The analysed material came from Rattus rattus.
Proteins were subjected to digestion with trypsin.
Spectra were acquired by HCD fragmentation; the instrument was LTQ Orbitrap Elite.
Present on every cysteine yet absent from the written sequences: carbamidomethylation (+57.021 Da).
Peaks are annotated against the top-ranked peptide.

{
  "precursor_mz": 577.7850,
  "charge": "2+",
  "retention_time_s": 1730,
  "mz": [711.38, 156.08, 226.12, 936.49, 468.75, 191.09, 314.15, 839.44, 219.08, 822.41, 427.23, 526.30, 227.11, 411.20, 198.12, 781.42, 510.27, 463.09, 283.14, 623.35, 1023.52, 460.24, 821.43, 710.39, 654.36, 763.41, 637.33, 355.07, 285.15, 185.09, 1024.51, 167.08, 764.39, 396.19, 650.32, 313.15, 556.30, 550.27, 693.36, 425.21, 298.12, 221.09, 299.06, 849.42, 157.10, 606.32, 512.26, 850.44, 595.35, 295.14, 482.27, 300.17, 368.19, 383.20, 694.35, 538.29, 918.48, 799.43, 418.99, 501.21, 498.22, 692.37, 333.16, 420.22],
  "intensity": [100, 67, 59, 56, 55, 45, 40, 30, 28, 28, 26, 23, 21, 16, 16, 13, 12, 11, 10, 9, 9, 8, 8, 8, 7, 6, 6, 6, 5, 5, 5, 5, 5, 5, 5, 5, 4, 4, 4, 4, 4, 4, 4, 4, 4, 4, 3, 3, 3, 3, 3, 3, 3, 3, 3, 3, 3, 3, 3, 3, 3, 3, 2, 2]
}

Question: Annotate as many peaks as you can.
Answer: y1 (156.08), SP-CO internal (157.10), SP-H2O internal (167.08), SP internal (185.09), a2 (191.09), PQ-CO internal (198.12), b2 (219.08), PQ internal (226.12), y2 (227.11), PQG internal (283.14), GQV internal (285.15), SPQ-H2O internal (295.14), b3-H2O (298.12), SPQ internal (313.15), y3 (314.15), PQGQ internal (411.20), y4 (427.23), y9-NH3 2+ (460.24), y9 2+ (468.75), b5 (501.21), PQGQV internal (510.27), y10 2+ (512.26), y5 (526.30), PQGQVL internal (623.35), y6-NH3 (637.33), y6 (654.36), y7-H2O (693.36), y7-NH3 (694.35), y7 (711.38), y8-H2O (821.43), y8-NH3 (822.41), y8 (839.44), y9-H2O (918.48), y9 (936.49), y10 (1023.52)

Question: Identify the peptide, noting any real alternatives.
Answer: MSPQGQVLSAH
Reliability: 99%
Could also be: nothing close

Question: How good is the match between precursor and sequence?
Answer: Calc. m/z 577.7848, error +0.4 ppm.

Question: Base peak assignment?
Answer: At m/z 711.38: y7, corresponding to the last 7 residues (GQVLSAH), charge 1+.

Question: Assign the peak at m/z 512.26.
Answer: What appears at m/z 512.26 is y10 2+, namely the last 10 residues (SPQGQVLSAH), charge 2+.

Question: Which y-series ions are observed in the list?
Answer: y1, y2, y3, y4, y5, y6, y7, y8, y9 and y10.